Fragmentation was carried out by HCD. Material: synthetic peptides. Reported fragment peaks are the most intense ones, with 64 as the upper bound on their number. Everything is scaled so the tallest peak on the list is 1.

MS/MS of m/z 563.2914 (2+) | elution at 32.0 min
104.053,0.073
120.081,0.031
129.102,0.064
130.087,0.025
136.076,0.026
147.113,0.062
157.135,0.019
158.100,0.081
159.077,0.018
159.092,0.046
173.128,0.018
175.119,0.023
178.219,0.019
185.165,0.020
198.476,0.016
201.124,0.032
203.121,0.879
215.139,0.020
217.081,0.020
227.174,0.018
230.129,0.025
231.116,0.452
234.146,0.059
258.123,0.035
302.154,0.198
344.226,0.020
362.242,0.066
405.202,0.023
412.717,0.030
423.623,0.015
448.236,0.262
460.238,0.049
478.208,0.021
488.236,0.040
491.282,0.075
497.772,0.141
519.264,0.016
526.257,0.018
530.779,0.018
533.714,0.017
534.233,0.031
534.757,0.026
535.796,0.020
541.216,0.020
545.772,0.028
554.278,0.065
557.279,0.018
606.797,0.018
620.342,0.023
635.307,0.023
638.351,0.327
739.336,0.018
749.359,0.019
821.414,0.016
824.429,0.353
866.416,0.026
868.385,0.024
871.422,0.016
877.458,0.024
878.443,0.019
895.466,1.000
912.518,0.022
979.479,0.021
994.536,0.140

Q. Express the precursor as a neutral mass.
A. 1124.568 Da, the result of (m/z minus 1.00728) times 2.

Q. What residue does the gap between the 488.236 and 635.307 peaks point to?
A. Gap of 147.071 observed, consistent with residue mass 147.068 for phenylalanine (F).

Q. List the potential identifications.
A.
#1 MVAWFEKSK (secure)

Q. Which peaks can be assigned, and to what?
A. 104.053 [M immonium], 120.081 [F immonium], 129.102 [y_1-H2O], 130.087 [y_1-NH3], 147.113 [y_1], 159.092 [W immonium], 203.121 [a_2], 230.129 [internal-AW-CO], 231.116 [b_2], 234.146 [y_2], 258.123 [internal-AW], 302.154 [b_3], 344.226 [y_3-H2O], 362.242 [y_3], 412.717 [y_6²⁺], 448.236 [y_7²⁺], 460.238 [a_4], 488.236 [b_4], 491.282 [y_4], 497.772 [y_8²⁺], 534.233 [internal-AWFE], 620.342 [y_5-H2O], 635.307 [b_5], 638.351 [y_5], 824.429 [y_6], 877.458 [y_7-H2O], 878.443 [y_7-NH3], 895.466 [y_7], 979.479 [b_8], 994.536 [y_8]

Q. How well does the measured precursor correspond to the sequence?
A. A theoretical m/z of 563.2917 puts the error at -0.5 ppm.